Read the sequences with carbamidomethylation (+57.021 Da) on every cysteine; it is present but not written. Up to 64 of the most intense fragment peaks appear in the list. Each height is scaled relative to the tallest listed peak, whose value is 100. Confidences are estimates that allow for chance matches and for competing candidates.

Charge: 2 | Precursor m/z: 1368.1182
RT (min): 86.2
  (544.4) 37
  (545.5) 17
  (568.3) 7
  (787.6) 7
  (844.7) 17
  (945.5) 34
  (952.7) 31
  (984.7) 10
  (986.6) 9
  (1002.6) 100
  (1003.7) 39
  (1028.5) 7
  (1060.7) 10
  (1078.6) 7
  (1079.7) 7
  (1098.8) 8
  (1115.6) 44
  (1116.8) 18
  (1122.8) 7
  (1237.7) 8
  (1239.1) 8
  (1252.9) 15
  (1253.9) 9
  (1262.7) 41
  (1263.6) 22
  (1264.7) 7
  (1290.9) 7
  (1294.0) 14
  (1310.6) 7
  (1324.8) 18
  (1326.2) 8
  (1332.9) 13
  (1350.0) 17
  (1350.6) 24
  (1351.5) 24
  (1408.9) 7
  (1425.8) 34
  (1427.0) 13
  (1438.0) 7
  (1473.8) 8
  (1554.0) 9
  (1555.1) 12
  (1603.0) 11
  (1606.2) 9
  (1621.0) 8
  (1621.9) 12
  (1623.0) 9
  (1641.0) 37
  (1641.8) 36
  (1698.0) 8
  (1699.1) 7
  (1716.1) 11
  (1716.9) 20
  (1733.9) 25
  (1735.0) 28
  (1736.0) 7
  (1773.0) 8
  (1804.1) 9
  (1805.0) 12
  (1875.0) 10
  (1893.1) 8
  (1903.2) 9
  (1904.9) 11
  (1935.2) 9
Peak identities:
544.4  y5
787.6  y7 +NE
945.5  y9 +TG
1002.6  y10 +G
1115.6  y11 +L
1262.7  y12 +F
1425.8  y13 +Y
1641.0  y15 +SQ
1804.1  y16 +Y
1904.9  y17 +T
1310.6  b12
1473.8  b13 +Y
1733.9  b15 +FL
1408.9  y13-NH3
1237.7  y23-H2O++
1078.6  b10-NH3
1716.9  b15-NH3
545.5  y5 isotope
1003.7  y10 isotope
1116.8  y11 isotope
1263.6  y12 isotope
1641.8  y15 isotope
1735.0  b15 isotope
1805.0  y16 isotope
First choice: DQSNGTIDTYSQYFLGTGNEPGTNR
How sure: very strong, 99%
Mods: none
Chemical formula: C115H171N33O45
Matched intensity: 58%
Cleavages seen: 10 of 24
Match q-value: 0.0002
Species: Myxococcus xanthus
Observed mass: 2734.222 Da
Order not shown by the fragments: D1-D8, S11-Q12, T17-G18, N19-E20, P21-R25

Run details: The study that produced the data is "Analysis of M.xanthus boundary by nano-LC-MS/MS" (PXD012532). The sample material stems from Myxococcus xanthus DK 1622. Experimental condition: strain: DK1622; material: colony cells from interaction zone; medium: CTT agar (1.5%); pairing: wild type with wild type (non-boundary); genotype: wild type. Protein digestion was performed with trypsin. MS/MS on LTQ Orbitrap Velos, fragmentation by CID. The fragment scans are low resolution (about ±0.5 m/z).